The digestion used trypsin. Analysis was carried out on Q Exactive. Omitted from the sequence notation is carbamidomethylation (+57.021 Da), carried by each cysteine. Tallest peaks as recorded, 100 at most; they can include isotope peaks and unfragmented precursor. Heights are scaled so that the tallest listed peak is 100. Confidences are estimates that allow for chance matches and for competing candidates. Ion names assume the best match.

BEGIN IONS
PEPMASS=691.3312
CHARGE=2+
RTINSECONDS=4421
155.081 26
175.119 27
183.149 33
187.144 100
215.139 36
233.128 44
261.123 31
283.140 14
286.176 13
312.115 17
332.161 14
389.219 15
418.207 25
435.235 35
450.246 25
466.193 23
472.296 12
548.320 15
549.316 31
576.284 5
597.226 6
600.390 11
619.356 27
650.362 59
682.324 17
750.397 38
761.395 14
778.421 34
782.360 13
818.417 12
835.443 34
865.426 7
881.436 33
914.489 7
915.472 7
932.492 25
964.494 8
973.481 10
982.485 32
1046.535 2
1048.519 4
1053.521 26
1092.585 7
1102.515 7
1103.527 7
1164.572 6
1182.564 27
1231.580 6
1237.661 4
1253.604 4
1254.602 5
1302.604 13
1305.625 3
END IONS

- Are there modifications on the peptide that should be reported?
  None.

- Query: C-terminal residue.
  Arginine, R.

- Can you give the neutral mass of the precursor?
  1380.648 Da = 2 × (m/z − 1.00728).

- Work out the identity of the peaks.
  175.119 (y1+) | 435.235 (y3+) | 548.320 (y4+) | 619.356 (y5+) | 750.397 (y6+) | 881.436 (y7+) | 982.485 (y8+) | 1053.521 (y9+) | 1182.564 (y10+) | 1253.604 (y11+) | 418.207 (y3-NH3+) | 682.324 (prec-H2O++) | 1254.602 (y11+ isotope)

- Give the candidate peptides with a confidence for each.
  - QAEATMMALPYR 99%

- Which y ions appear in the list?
  y1, y3, y4, y5, y6, y7, y8, y9, y10 and y11.

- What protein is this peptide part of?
  Complement C3 (LOC106605128, A0ABM3ETF7), residues 448 to 459.

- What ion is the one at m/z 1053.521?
  The ion y9+ gives the peak at m/z 1053.521; it corresponds to the last 9 residues (ATMMALPYR), charge 1+.